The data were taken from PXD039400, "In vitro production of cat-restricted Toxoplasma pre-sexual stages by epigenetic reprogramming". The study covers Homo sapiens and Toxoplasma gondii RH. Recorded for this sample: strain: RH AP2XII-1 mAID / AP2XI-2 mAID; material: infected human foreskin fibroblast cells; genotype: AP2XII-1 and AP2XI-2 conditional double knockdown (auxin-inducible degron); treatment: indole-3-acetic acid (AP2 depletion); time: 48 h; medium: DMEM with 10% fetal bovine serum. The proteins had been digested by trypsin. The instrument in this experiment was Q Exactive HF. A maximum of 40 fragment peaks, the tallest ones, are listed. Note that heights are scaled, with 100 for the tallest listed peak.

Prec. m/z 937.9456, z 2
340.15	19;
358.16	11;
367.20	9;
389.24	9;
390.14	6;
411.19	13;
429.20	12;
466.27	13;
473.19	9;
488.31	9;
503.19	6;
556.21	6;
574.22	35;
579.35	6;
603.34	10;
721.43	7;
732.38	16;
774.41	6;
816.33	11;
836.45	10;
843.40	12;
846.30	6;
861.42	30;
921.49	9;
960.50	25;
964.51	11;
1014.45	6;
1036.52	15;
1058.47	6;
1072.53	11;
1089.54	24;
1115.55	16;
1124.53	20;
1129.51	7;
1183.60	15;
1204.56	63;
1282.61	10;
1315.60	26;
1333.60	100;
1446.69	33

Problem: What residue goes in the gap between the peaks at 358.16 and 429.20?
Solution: That is a gap of 71.04, so it matches alanine (A) (residue mass 71.04).

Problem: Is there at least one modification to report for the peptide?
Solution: No, nothing to report.

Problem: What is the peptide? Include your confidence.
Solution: ELDALEDEVEEDVLEK (near certain)

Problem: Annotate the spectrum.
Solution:
- y3, 389.24
- y4, 488.31
- y5, 603.34
- y6, 732.38
- y7, 861.42
- y8, 960.50
- y9, 1089.54
- y10, 1204.56
- y11, 1333.60
- y12, 1446.69
- b3, 358.16
- b4, 429.20
- b9, 1014.45
- y7-H2O, 843.40
- y11-H2O, 1315.60
- b3-H2O, 340.15
- b4-H2O, 411.19
- internal EDEV, 473.19